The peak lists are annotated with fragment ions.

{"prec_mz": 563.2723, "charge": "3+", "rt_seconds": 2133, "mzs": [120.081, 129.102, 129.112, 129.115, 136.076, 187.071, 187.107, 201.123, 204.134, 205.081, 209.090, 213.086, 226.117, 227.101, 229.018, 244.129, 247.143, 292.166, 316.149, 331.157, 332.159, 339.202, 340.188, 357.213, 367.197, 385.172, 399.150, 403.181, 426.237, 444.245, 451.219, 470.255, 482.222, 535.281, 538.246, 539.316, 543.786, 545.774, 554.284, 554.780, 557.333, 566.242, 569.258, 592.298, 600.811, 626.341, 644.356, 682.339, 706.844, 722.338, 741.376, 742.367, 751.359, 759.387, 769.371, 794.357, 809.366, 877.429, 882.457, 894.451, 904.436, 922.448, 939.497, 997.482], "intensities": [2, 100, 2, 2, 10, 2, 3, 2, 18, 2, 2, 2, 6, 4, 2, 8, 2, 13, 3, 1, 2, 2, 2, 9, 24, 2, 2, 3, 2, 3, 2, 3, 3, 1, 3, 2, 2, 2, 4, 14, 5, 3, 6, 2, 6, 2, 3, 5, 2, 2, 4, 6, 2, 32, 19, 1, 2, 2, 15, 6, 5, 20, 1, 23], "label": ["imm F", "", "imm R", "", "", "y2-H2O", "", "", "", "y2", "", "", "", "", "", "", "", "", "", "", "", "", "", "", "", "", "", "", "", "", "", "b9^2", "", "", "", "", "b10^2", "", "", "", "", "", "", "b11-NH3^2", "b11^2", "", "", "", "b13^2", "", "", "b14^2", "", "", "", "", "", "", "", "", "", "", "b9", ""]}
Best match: KGTVRPANDFNPDADA
Assignment confidence: fairly confident, 90%
PTMs: none | Molecular formula: C71H110N22O26 | Theoretical neutral mass: 1686.7962 Da | Error: -0.6 ppm | Cleavages seen: 5 of 15 | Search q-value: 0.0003 | Protein match: Annexin A6 (ANXA6, P08133) | Stretches of unproven order: K1-D9, P12-D13, D15-A16
Likely co-fragmented peptide: KDISLSDYKG (2+), giving y2 204.134, b2 244.129, b3 357.213, y3 367.197, b4 444.245, y4 482.222, y5 569.258, b6 644.356, y6 682.339, b7 759.387, y7 769.371, y8 882.457, b8 922.448, y9 997.482

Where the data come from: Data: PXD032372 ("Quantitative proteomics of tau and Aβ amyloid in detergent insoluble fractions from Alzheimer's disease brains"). Sample source (organism): Homo sapiens. The sample was digested using Lys-N. Spectra were recorded on Orbitrap Eclipse using HCD fragmentation.